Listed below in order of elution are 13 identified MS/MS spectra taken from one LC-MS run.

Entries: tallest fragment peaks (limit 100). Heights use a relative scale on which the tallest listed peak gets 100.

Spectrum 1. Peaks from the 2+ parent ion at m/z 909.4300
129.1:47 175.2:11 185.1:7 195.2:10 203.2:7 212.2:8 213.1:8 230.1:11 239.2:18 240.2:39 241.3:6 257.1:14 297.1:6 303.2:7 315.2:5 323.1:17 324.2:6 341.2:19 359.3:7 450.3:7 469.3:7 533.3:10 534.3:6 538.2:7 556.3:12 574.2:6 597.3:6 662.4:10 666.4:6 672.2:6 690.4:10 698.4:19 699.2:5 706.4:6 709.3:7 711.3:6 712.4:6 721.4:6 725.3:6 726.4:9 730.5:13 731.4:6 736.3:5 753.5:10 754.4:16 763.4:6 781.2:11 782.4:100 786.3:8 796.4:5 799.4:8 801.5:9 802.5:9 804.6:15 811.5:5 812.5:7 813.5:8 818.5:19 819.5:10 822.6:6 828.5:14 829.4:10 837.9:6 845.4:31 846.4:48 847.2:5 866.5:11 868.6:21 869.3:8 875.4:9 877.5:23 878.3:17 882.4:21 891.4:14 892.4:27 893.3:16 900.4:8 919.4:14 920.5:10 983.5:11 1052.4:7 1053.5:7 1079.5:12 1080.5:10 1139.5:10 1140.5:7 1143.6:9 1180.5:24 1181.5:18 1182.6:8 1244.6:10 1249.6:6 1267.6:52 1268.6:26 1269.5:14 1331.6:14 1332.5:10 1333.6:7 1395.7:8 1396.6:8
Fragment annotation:
y1-H2O	129.1
a2	203.2
b2-H2O	213.1
y2	303.2
b3-H2O	341.2
b3	359.3
y3	450.3
b4-H2O	469.3
b5-H2O	556.3
b5	574.2
y4	597.3
y11++	666.4
y5-NH3	709.3
y5	726.4
y12++	730.5
b7-NH3	818.5
b7-NH3 13C	819.5
y7	882.4
parent-H2O++	900.4
b8-NH3	919.4
b8-NH3 13C	920.5
y8	983.5
y9	1143.6
y10	1244.6
y11	1331.6
y11 13C	1332.5
Best hit: ETQKSTC(cam)TGVEM(ox)FRK
Confidence: 90%
Not ruled out: none found
Modifications: carbamidomethylation on C7 and oxidation on M12
Taxon: Escherichia coli

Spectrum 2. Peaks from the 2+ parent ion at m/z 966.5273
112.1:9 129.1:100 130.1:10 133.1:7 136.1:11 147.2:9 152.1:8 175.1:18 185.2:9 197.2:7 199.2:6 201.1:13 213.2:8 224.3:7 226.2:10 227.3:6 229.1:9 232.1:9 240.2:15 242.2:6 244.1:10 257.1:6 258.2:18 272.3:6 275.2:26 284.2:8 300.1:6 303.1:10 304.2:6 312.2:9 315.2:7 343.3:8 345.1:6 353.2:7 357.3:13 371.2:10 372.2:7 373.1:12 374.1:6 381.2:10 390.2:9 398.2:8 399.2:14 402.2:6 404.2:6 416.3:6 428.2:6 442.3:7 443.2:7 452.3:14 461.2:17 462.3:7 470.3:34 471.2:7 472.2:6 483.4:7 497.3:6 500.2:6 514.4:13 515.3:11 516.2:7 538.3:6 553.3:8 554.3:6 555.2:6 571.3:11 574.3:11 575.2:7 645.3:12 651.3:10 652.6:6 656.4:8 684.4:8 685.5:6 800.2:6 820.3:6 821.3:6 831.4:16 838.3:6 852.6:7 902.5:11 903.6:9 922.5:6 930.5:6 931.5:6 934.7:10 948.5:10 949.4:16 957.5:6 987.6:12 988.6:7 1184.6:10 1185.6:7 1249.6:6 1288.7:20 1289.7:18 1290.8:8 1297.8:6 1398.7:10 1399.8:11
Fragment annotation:
y1-H2O	129.1
y1	147.2
a2	201.1
b2	229.1
y2-H2O	257.1
y2-NH3	258.2
y2	275.2
b3	357.3
y3-NH3	373.1
y3	390.2
a4	442.3
y4-H2O	443.2
b4-H2O	452.3
y4	461.2
y4 13C	462.3
b4	470.3
b4 13C	471.2
b5-H2O	553.3
b5	571.3
y5	574.3
y6	645.3
a6	656.4
b6	684.4
y8	831.4
y16++	852.6
y9	930.5
parent-H2O++	957.5
y10	987.6
y10 13C	988.6
Best hit: VEKITLNM(ox)GVGEAIADKK
Confidence: 99%
Not ruled out: none found
Modifications: oxidation on M8
Taxon: Escherichia coli

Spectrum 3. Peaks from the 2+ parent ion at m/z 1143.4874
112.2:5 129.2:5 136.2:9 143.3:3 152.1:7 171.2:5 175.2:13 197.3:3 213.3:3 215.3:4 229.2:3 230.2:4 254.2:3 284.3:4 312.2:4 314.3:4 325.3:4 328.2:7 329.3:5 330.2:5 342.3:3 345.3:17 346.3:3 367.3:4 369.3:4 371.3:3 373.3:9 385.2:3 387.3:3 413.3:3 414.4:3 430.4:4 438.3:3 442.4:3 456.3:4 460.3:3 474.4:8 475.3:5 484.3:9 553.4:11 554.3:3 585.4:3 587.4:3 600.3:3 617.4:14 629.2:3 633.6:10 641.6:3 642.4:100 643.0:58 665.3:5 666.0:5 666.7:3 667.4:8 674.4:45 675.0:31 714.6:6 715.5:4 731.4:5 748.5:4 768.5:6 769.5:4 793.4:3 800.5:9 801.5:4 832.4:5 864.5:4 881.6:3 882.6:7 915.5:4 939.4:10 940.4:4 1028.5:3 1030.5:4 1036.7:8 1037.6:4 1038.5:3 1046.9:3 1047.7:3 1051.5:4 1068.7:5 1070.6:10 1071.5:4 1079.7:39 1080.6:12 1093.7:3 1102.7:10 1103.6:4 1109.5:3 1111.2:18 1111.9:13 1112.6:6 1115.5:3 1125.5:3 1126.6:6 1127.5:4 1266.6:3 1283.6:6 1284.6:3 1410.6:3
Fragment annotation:
immonium Y	136.2
y1	175.2
y2-NH3	229.2
y3-NH3	328.2
y3	345.3
y4-H2O	442.4
y4	460.3
y12++	674.4
y8	864.5
b8	939.4
b8 13C	940.4
b9	1036.7
b9 13C	1037.6
Best hit: EM(ox)GYTEPDPRDDLSGM(ox)DVAR
Confidence: 85%
Not ruled out: none found
Modifications: oxidation on M2 and oxidation on M16
Taxon: Escherichia coli

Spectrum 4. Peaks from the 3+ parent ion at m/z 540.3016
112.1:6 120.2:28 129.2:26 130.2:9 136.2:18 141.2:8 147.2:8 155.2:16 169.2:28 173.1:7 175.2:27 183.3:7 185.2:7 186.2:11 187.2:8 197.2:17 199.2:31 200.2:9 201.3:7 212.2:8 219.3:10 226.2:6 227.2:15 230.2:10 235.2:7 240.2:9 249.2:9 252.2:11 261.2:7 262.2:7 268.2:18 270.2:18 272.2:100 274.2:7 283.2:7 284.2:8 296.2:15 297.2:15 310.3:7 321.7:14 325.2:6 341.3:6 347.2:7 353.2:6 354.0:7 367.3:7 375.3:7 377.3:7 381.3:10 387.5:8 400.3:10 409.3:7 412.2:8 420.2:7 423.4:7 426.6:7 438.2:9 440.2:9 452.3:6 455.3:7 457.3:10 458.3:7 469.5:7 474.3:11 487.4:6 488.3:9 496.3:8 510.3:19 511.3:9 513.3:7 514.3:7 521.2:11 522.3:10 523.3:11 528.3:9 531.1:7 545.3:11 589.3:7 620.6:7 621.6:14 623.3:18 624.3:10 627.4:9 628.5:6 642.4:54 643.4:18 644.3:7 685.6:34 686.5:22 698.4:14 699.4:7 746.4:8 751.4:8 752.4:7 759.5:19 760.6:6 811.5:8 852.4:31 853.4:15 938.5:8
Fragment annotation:
y1	175.2
a3	212.2
b3	240.2
y3	375.3
b5	412.2
y4	488.3
y5-NH3	528.3
y5	545.3
y6	642.4
y6 13C	643.4
y9	938.5
Best hit: AAPATPATPAQPGLLSR
Confidence: 90%
Not ruled out: none found
Modifications: none
Taxon: Escherichia coli

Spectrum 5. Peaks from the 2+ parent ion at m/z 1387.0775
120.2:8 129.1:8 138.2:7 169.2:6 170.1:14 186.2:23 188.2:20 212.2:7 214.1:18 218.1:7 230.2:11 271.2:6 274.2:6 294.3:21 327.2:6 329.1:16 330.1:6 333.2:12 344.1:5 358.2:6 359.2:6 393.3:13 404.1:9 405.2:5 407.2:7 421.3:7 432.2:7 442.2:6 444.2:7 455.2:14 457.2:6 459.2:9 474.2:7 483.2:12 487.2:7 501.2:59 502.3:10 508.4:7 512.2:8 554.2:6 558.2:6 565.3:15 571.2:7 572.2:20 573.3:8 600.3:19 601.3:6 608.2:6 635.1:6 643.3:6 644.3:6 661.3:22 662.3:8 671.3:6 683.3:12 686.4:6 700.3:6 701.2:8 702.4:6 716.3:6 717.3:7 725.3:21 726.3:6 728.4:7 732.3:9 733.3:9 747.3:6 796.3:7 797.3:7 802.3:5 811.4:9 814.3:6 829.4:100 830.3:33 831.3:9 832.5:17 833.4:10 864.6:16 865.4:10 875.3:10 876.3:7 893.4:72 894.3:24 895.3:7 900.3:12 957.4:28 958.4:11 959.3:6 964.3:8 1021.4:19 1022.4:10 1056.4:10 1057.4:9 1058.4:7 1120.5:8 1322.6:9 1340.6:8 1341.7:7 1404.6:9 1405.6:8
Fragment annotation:
y1-H2O	129.1
a2	186.2
b2	214.1
b3	271.2
y2	294.3
b4	358.2
y3	393.3
b5-H2O	487.2
y4	508.4
y5	565.3
b7-H2O	716.3
b7-NH3	717.3
y6	725.3
y6 13C	726.3
y7	796.3
y17-H2O++	832.5
y8-H2O	875.3
y8	893.4
y8 13C	894.3
y9	964.3
y10	1021.4
y10 13C	1022.4
y11	1120.5
Best hit: NVGSFDNNDENVGSGM(ox)VGAPAC(cam)GDVM(ox)K
Confidence: 99%
Not ruled out: none found
Modifications: oxidation on M16, carbamidomethylation on C22 and oxidation on M26
Taxon: Escherichia coli

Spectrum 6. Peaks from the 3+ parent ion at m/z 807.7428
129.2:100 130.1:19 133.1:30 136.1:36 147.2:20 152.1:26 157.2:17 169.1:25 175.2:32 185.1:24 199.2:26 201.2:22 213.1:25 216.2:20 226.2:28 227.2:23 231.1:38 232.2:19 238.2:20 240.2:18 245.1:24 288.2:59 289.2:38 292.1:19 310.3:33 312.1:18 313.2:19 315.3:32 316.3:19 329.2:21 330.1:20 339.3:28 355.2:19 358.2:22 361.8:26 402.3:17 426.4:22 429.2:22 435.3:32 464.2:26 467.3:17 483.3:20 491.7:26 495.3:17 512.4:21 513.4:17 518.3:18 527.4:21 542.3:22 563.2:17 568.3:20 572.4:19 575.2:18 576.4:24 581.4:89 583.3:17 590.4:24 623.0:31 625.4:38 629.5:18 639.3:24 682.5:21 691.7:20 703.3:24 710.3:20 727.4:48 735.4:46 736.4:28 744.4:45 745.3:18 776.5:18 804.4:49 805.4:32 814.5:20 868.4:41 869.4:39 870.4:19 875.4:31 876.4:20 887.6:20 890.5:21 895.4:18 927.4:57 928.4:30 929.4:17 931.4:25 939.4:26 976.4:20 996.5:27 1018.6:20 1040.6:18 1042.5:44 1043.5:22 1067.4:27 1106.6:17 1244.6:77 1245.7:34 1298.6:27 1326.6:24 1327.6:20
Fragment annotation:
y1	175.2
b6++	313.2
b7++	361.8
b8++	435.3
b5-NH3	495.3
b5	512.4
b10++	527.4
b6	625.4
y5	639.3
b13++	691.7
y6	710.3
y8	868.4
y9	939.4
y10	1040.6
Best hit: SAKPQLPM(ox)IAINTTAGTASEM(ox)TR
Confidence: 99%
Not ruled out: none found
Modifications: oxidation on M8 and oxidation on M21
Taxon: Escherichia coli

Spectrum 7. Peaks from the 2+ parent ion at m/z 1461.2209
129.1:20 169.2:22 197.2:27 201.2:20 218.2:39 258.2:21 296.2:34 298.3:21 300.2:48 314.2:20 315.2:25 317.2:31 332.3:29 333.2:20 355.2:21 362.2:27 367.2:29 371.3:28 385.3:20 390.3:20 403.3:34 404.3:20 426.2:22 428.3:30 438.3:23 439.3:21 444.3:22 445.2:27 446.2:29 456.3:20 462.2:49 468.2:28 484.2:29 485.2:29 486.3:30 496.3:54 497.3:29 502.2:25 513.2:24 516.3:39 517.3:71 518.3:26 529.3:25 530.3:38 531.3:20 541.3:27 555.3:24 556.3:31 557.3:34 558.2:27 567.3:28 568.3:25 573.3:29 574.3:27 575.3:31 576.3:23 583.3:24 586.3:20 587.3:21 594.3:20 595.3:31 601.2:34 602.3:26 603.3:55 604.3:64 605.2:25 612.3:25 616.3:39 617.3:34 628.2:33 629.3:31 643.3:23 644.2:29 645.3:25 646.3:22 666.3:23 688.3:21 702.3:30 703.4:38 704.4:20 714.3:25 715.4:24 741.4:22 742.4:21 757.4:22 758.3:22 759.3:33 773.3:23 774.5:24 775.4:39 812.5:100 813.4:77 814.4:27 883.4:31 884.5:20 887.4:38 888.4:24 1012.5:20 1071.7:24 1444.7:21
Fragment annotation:
y1-H2O	129.1
y2	218.2
y3	317.2
b4-H2O	367.2
y4	446.2
b6	513.2
y5	517.3
y5 13C	518.3
y6	616.3
b7	628.2
y7	715.4
b8-H2O	757.4
b8	775.4
y8	812.5
y9	883.4
y9 13C	884.5
Best hit: AALEGADM(ox)VFIAAGM(ox)GGGTGTGAAPVVAEVAK
Confidence: 90%
Not ruled out: none found
Modifications: oxidation on M8 and oxidation on M15
Taxon: Escherichia coli

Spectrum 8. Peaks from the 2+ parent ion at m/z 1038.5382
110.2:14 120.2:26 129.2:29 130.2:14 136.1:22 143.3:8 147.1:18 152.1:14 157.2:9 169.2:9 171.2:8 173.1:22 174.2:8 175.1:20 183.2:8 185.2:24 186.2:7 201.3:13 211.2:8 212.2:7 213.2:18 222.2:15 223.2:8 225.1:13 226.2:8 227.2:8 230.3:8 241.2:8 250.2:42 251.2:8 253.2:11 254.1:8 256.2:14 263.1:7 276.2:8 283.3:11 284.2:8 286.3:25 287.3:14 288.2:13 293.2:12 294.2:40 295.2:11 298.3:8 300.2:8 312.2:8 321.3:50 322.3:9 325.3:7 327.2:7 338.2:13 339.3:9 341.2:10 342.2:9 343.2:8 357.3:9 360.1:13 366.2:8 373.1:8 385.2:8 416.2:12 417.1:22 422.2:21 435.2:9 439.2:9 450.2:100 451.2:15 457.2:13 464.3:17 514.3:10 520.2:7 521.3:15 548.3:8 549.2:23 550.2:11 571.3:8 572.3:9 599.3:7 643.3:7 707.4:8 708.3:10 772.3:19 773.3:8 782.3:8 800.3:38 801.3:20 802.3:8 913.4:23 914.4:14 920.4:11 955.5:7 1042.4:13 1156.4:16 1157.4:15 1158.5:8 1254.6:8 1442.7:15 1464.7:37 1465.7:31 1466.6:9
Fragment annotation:
immonium H	110.2
immonium F	120.2
immonium Y	136.1
y1	175.1
b3	298.3
y2	338.2
b4-H2O	417.1
b4	435.2
a5	520.2
b5	548.3
b7	782.3
y7	920.4
b9	1042.4
b11	1156.4
Best hit: EPAHLM(ox)SLFGGKPMIIYR
Confidence: 90%
Not ruled out: none found
Modifications: oxidation on M6
Taxon: Bos taurus

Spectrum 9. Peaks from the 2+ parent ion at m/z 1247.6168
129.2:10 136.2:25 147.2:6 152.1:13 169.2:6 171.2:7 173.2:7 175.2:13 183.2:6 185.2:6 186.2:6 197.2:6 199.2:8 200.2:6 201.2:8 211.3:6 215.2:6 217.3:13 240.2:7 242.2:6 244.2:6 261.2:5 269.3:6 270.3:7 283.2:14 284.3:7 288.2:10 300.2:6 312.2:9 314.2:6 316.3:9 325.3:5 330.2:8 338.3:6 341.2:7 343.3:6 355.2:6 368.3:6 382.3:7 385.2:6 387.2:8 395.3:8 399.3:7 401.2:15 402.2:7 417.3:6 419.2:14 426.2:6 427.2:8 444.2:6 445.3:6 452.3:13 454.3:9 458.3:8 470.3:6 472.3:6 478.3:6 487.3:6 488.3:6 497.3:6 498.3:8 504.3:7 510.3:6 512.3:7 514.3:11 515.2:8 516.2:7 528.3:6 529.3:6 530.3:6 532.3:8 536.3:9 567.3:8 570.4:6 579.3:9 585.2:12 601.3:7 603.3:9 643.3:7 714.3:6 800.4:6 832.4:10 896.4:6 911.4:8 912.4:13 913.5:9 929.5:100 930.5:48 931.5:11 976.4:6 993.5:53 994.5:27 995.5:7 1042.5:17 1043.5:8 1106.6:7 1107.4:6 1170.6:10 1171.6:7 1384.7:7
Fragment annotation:
immonium Y	136.2
y1	175.2
b2-H2O	199.2
b2	217.3
y2	338.3
y3	395.3
b4-H2O	401.2
b4	419.2
a5	504.3
b5-H2O	514.3
b5	532.3
b6-H2O	585.2
b6	603.3
y5	643.3
b7-NH3	714.3
b8-H2O	800.4
y8	896.4
b9	931.5
y9	993.5
y9 13C	994.5
y10	1106.6
y10 13C	1107.4
Best hit: SESDLAQSLDTLQLPPGVTM(ox)GYR
Confidence: 99%
Not ruled out: none found
Modifications: oxidation on M20
Taxon: Escherichia coli

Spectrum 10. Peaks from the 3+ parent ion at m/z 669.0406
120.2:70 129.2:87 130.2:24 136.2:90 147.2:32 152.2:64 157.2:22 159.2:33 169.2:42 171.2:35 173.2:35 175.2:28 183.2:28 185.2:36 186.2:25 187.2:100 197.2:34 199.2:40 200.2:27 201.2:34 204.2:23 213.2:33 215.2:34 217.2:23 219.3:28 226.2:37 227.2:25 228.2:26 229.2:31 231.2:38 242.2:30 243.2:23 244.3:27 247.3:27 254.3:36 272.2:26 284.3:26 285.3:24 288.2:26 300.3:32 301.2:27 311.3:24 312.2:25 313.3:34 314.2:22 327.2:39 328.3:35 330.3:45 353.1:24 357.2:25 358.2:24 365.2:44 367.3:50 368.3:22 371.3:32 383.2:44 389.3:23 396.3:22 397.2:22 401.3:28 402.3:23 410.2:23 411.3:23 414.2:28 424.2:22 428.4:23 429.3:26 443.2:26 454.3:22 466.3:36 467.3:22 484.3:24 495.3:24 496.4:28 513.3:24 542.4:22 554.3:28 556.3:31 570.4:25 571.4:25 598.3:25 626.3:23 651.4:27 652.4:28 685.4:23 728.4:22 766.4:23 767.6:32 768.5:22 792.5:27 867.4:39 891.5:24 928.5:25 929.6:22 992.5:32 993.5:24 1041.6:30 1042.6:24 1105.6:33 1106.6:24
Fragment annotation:
y1	147.2
a2	159.2
b2	187.2
a3	272.2
b3	300.3
b4	401.3
b5-H2O	454.3
y13++	767.6
y6	792.5
y7	891.5
y8	992.5
y8 13C	993.5
y9	1105.6
y9 13C	1106.6
Best hit: EGITATDLVLTVTQM(ox)LRK
Confidence: 99%
Not ruled out: none found
Modifications: oxidation on M15
Taxon: Escherichia coli

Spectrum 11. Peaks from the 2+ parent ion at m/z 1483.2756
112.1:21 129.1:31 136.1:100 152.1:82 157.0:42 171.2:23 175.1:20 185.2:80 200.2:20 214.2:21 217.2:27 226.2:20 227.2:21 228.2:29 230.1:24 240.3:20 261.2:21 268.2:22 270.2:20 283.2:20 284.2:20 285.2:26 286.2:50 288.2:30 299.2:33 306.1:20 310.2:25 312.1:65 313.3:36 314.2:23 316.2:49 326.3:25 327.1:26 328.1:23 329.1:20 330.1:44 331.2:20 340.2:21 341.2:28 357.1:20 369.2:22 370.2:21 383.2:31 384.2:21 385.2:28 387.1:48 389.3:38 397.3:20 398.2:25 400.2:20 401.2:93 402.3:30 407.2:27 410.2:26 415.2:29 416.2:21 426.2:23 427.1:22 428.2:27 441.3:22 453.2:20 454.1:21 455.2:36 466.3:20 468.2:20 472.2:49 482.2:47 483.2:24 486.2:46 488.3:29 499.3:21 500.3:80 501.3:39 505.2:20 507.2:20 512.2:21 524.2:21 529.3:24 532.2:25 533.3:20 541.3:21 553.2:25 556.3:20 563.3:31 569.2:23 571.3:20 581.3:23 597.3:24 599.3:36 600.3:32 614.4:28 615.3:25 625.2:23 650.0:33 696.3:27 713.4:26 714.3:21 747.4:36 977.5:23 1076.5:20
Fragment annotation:
y1-H2O	129.1
immonium Y	136.1
a2	157.0
b2	185.2
b3-H2O	268.2
b3	286.2
y2	310.2
b4-H2O	383.2
y3-H2O	389.3
b4	401.2
b4 13C	402.3
y3	407.2
b5-H2O	482.2
b5	500.3
y4	563.3
a6	571.3
b6-H2O	581.3
b6	599.3
b7-NH3	696.3
b7	713.4
y6	747.4
y8	977.5
y9	1076.5
Best hit: AITDVVNIGIGGSDLGPYM(ox)VTEALRPYK
Confidence: 90%
Not ruled out: none found
Modifications: oxidation on M19
Taxon: Escherichia coli

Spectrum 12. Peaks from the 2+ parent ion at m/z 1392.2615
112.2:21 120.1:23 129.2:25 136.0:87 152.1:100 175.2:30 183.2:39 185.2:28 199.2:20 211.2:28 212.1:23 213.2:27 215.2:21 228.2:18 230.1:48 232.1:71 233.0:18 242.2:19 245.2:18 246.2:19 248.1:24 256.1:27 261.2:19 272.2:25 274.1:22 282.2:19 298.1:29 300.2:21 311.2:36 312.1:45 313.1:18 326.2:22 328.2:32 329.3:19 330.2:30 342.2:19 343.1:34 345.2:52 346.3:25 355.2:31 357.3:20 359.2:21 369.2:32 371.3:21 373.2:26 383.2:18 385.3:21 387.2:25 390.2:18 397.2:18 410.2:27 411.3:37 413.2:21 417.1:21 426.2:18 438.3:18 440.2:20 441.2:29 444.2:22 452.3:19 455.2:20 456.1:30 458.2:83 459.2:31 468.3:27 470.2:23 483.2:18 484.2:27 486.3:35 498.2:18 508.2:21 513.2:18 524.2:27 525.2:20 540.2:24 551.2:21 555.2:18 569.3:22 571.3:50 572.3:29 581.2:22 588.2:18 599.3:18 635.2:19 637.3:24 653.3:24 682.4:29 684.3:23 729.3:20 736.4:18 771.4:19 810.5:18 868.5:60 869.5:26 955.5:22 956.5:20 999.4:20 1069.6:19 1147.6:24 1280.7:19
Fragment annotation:
y1	175.2
a2	185.2
b2	213.2
y2	232.1
a3	300.2
b3	328.2
y3	345.2
b4	385.3
y4-H2O	440.2
y4-NH3	441.2
y4	458.2
y4 13C	459.2
b5-H2O	468.3
b5	486.3
y5	571.3
b6-H2O	581.2
b6	599.3
b7-H2O	682.4
y6	684.3
y7	771.4
b8-H2O	810.5
y8	868.5
y8 13C	869.5
y9	955.5
y10	1069.6
Best hit: VIDGTLTQLGELAQQM(ox)NSPSLIIIGR
Confidence: 90%
Not ruled out: none found
Modifications: oxidation on M16
Taxon: Escherichia coli

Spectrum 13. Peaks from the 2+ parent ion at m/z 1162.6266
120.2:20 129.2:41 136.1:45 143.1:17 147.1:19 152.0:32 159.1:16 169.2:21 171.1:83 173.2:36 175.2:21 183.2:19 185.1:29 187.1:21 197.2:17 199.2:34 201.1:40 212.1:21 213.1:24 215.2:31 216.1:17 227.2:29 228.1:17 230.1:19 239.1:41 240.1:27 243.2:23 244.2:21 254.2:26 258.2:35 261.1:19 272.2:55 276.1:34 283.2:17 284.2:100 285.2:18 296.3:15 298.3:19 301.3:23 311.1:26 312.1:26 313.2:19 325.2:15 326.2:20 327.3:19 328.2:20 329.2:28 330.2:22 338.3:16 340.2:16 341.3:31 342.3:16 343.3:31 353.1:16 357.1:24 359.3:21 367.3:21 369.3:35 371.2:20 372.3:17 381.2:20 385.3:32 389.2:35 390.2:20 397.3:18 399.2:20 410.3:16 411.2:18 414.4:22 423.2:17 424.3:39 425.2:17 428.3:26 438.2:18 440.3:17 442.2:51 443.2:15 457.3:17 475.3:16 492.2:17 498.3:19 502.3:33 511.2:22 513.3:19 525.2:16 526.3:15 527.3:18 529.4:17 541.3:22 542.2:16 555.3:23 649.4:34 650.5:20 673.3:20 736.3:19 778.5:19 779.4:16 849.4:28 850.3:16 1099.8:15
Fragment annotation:
immonium Y	136.1
a2	143.1
y1	147.1
b2	171.1
y2-H2O	258.2
y2	276.1
b3	284.2
a4	369.3
y3-H2O	371.2
y3	389.2
b4	397.3
b5	498.3
y4	502.3
b6	555.3
y5	649.4
y6	778.5
y7	849.4
y7 13C	850.3
Best hit: VALITGVTGQDGSYLAEFLLEK
Confidence: 99%
Not ruled out: none found
Modifications: none
Taxon: Escherichia coli

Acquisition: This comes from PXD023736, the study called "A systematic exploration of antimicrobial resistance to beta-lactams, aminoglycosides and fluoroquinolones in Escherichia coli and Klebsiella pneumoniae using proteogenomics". Derived from Escherichia coli. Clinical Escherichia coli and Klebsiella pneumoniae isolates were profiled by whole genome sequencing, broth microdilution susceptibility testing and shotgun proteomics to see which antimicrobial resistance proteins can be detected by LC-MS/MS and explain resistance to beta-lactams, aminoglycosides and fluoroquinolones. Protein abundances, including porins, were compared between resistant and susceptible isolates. Overnight Mueller-Hinton II broth cultures pelleted; lysis in deoxycholate buffer with heat and sonication, reduction, alkylation, acetone precipitation, trypsin digestion; nano-LC C18 90-min gradient, Orbitrap Fusion Lumos DDA, HCD with ion trap MS/MS. Sample details: material: cell pellet; medium: Mueller-Hinton II broth; time: overnight culture. For digestion, trypsin was used. Fragment spectra were generated by HCD and measured on Orbitrap Fusion Lumos. Low-resolution MS/MS; allow 0.5 m/z on fragment masses.